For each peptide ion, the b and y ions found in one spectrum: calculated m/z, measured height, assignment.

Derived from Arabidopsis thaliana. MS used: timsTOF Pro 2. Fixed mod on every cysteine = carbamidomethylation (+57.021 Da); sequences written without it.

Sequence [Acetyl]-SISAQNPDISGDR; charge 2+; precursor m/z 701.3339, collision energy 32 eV
330.166 16 b3
347.167 44 y3
401.203 14 b4
434.199 27 y4
529.262 38 b5
547.283 33 y5
643.305 25 b6
662.310 29 y6
759.363 100 y7
873.406 38 y8
1001.465 30 y9
1072.502 16 y10
1159.534 23 y11

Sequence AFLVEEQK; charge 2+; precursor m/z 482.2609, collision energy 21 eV
275.171 90 y2
533.257 54 y4
632.325 55 y5
745.409 100 y6
892.477 48 y7

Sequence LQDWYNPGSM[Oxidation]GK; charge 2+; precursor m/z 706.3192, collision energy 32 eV
357.177 72 b3
438.202 53 y4
543.256 73 b4
592.276 91 y6
706.319 100 y7
706.320 52 b5
820.362 77 b6
869.382 54 y8
1055.462 18 y9
1061.469 60 b9
1170.488 18 y10

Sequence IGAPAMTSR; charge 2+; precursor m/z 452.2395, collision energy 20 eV
242.150 100 b3
363.199 92 y3
494.239 90 y4
565.276 56 y5
662.329 78 y6
733.366 61 y7
790.388 35 y8

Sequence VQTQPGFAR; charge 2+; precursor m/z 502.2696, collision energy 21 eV
393.224 54 y3
457.241 50 b4
547.299 30 y5
675.357 35 y6
758.383 37 b7
776.405 100 y7
904.464 57 y8

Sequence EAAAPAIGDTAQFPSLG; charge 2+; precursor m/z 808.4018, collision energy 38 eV
272.124 37 b3
276.155 69 y3
373.208 100 y4
511.251 73 b6
520.277 61 y5
624.335 69 b7
719.372 39 y7
796.384 22 b9
897.431 5 b10
968.468 62 b11
1096.527 32 b12
1105.552 62 y11
1243.595 27 b13
1273.642 24 y13

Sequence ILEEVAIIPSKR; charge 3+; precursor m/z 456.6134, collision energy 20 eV
487.299 62 y4
571.332 100 y10^2
584.329 42 b5
600.383 59 y5
627.874 55 y11^2
655.366 70 b6
713.467 20 y6
768.450 59 b7
784.504 53 y7
1012.615 28 y9

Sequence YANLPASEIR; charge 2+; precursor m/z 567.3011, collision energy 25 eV
235.108 90 b2
349.151 100 b3
462.235 86 b4
559.287 68 b5
575.315 13 y5
672.367 55 y6
899.495 42 y8

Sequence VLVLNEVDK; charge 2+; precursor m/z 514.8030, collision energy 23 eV
312.228 44 b3
604.294 31 y5
717.378 77 y6
767.466 42 b7
816.446 100 y7
929.530 45 y8

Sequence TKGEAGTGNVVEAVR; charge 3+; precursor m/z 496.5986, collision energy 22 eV
345.224 25 y3
408.696 25 b9^2
416.214 42 b4
422.238 39 y8^2
458.230 43 b10^2
474.267 56 y4
487.251 50 b5
507.764 46 b11^2
573.336 100 y5
645.320 23 b7
672.404 26 y6
702.342 20 b8
816.385 47 b9
915.453 39 b10

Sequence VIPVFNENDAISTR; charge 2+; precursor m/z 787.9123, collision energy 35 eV
310.213 21 b3
547.320 38 y5
662.347 100 y6
776.390 78 y7
905.432 74 y8
1019.475 90 y9
1166.544 91 y10
1265.612 84 y11
1362.665 56 y12